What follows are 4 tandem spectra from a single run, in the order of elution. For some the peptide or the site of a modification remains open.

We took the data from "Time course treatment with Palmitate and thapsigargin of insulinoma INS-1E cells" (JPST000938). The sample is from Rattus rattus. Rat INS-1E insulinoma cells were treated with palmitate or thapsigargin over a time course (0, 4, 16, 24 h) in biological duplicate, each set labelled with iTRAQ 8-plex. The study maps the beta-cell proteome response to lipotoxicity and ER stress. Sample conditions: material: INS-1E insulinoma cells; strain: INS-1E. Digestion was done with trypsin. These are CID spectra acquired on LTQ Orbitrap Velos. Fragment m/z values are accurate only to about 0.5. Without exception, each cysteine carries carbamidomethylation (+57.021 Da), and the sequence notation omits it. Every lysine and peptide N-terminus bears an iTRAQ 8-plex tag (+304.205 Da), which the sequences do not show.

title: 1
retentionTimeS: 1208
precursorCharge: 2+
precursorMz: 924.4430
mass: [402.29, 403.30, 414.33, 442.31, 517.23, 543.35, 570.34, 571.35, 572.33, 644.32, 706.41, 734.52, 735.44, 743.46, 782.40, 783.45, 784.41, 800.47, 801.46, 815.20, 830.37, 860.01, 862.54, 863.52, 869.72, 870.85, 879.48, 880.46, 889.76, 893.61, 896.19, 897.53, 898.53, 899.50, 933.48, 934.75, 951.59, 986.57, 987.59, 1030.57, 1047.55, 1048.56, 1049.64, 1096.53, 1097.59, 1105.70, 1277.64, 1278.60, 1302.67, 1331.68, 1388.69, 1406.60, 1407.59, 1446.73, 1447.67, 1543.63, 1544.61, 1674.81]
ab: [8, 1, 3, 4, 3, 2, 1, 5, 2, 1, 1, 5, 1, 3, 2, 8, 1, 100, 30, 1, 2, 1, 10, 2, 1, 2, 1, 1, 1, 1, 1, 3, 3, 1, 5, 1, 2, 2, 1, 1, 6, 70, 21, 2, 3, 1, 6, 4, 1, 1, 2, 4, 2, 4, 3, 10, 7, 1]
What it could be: {"HEYQAN(deam)GPEDLNR": 0.99}
Chemical formula: C71[13C]7H118N23[15N]O28
Fragment annotation: y3 (402.29) | y4 (517.23) | y6 (743.46) | y7 (800.47) | y9 (986.57) | y11 (1277.64) | y12 (1406.60) | b1 (442.31) | b2 (571.35) | b3 (734.52) | b4 (862.54) | b5 (933.48) | b6 (1048.56) | b9 (1331.68) | b10 (1446.73) | y7-NH3 (783.45) | y8-H2O (897.53) | y10-NH3 (1097.59) | b6-H2O (1030.57) | a1 (414.33) | y3 isotope (403.30) | b2 isotope (572.33) | b3 isotope (735.44) | y7-NH3 isotope (784.41) | y7 isotope (801.46) | b4 isotope (863.52) | y9 isotope (987.59) | b6 isotope (1049.64) | y11 isotope (1278.60) | y12 isotope (1407.59) | b10 isotope (1447.67)

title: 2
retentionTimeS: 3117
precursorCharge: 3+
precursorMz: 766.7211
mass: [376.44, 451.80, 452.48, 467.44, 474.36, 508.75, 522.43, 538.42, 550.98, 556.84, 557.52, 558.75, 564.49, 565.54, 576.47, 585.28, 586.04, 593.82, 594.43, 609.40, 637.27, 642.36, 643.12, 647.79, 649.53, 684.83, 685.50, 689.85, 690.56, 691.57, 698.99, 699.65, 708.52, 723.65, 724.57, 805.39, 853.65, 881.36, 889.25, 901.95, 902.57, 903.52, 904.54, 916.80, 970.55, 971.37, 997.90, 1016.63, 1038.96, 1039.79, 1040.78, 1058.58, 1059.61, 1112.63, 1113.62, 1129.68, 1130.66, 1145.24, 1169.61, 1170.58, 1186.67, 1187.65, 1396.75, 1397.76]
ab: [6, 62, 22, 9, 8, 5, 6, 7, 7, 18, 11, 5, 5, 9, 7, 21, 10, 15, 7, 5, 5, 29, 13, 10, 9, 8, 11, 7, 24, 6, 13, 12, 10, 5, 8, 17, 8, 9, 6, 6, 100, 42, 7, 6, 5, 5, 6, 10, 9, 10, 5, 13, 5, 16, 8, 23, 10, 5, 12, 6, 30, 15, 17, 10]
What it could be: {"ASLNPNDLGPLPPGW(diox)EER": 0.85, "other": 0.15}
Chemical formula: C94[13C]7H156N27[15N]O33
Fragment annotation: y6 (805.39) | y7 (902.57) | y7++ (451.80) | y9 (1112.63) | y9++ (556.84) | y10 (1169.61) | y12++ (699.65) | b1 (376.44) | b3 (576.47) | b7 (1016.63) | b8 (1129.68) | b8++ (565.54) | b9 (1186.67) | b9++ (593.82) | b11 (1396.75) | b11++ (698.99) | b4 or y12-H2O++ (690.56) | y7 isotope (903.52) | y9 isotope (1113.62) | b8 isotope (1130.66) | y10 isotope (1170.58) | b9 isotope (1187.65)

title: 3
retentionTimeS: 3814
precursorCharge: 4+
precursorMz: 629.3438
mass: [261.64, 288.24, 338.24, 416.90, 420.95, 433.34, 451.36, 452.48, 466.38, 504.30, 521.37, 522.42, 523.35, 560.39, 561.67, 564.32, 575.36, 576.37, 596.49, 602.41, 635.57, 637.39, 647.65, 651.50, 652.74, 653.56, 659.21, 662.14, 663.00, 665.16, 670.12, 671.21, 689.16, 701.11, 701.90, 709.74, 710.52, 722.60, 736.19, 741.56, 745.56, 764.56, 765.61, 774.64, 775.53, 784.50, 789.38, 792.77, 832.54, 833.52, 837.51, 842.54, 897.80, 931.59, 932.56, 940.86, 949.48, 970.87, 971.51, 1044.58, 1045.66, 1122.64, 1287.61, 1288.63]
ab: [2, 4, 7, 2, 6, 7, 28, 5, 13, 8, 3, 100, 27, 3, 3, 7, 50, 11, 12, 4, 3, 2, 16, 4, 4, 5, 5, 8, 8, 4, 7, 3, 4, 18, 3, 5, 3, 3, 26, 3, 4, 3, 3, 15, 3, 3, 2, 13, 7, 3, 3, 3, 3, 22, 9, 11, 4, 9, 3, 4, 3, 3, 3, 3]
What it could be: none found

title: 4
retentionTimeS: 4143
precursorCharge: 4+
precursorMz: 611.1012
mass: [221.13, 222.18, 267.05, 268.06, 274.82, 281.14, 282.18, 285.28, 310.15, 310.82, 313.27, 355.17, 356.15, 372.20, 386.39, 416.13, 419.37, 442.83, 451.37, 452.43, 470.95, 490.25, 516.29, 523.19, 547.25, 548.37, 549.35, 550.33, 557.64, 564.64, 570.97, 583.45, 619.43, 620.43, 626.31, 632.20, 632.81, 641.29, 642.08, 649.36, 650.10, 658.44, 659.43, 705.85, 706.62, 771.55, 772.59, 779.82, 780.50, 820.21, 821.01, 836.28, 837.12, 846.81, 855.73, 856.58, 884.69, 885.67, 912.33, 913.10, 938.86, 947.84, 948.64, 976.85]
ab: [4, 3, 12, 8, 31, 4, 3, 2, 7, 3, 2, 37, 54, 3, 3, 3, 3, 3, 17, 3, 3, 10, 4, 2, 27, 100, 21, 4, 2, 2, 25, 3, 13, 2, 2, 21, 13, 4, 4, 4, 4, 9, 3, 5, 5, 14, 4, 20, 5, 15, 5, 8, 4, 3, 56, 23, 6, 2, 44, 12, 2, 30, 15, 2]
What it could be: {"NAPAIIFIDELDAIAPK, carrying a sodium ion in place of a proton (+21.982 Da) at an undetermined site": 0.90}
Fragment annotation: y1 (451.37) | y2 (548.37) | y2++ (274.82) | y3 (619.43) | y9++ (649.36) | y11++ (779.82) | y12++ (836.28) | b1 (419.37) | b2 (490.25) | b4 (658.44) | b5 (771.55) | b6 (884.69) | b12++ (820.21) | b13++ (855.73) | b14++ (912.33) | b15++ (947.84) | y1 isotope (452.43) | y2 isotope (549.35) | y3 isotope (620.43) | b4 isotope (659.43) | b5 isotope (772.59) | b6 isotope (885.67)